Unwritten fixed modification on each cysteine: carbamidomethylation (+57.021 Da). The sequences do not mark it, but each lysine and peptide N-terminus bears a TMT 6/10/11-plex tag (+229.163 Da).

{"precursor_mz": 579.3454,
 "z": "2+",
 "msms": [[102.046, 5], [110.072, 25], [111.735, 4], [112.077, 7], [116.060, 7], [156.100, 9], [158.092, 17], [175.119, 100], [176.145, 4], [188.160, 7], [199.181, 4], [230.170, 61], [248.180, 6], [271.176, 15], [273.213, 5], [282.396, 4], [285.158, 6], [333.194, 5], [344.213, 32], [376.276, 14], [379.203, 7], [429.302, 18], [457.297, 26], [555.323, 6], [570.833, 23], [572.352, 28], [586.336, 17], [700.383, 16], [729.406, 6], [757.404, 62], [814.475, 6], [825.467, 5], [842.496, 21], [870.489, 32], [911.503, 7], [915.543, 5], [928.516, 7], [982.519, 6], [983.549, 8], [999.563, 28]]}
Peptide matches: {"NIENGLIR": "high, 99%"}
Chemical formula: C47[13C]4H89N14[15N]O15
Error: -0.4 ppm
Intensity explained: 73%
Cleavages seen: 7 of 7
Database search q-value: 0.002
Protein's organism: Homo sapiens
Observed mass: 1156.676 Da
Stretches of unproven order: none
Labelled peaks: 175.119 [y1] | 757.404 [b5] | 230.170 [intact tag] | 344.213 [b1] | 870.489 [b6] | 572.352 [y5] | 457.297 [b2] | 570.833 [p-NH3(2+)] | 842.496 [a6] | 429.302 [a2] | 586.336 [b3] | 158.092 [y1-NH3] | 700.383 [b4] | 271.176 [y2-NH3] | 555.323 [y5-NH3] | 814.475 [y7] | 729.406 [a5]

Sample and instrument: Taxonomy: Homo sapiens. The peptides come from proteins digested with trypsin. Instrument of acquisition: Q Exactive.